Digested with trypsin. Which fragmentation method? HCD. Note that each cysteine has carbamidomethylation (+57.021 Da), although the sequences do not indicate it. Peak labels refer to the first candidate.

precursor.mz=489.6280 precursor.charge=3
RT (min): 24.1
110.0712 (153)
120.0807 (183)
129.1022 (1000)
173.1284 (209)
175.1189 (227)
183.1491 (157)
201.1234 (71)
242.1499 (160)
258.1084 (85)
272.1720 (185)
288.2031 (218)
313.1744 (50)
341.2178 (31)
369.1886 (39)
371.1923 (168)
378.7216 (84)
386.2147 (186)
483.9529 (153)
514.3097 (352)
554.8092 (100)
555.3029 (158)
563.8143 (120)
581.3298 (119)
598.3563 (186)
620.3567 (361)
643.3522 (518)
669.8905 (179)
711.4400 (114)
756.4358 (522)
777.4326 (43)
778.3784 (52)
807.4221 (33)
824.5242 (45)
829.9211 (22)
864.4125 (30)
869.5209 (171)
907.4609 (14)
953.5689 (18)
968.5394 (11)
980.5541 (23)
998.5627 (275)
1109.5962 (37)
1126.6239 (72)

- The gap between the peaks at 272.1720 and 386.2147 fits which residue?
  The gap is 114.0427, which matches asparagine (N), residue mass 114.0429.

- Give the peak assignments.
  y1 +R = 175.12, y2 +P = 272.17, y3 +N = 386.21, y4 +K = 514.31, y5 +E = 643.35, y6 +L = 756.44, y6²⁺ = 378.72, y7 +I = 869.52, y8 +E = 998.56, y9 +Q = 1126.62, y9²⁺ = 563.81, y10²⁺ +L = 620.36, y11²⁺ +V = 669.89, b5 = 598.36, b6 +I = 711.44, b7 +L = 824.52, b8 +E = 953.57, y3-NH3 = 369.19, y5-H2O²⁺ = 313.17, y8-H2O = 980.55, y9-NH3 = 1109.60, y9-H2O²⁺ = 554.81, y9-NH3²⁺ = 555.30, b5-NH3 = 581.33, p-NH3³⁺ = 483.95, int. LQ = 242.15, int. QE = 258.11, int. VLQ = 341.22, int. LQE = 371.19

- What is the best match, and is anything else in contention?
  KVLQEILEKNPR, 99%

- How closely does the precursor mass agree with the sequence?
  The calculated m/z comes out at 489.6278, for an error of +0.3 ppm.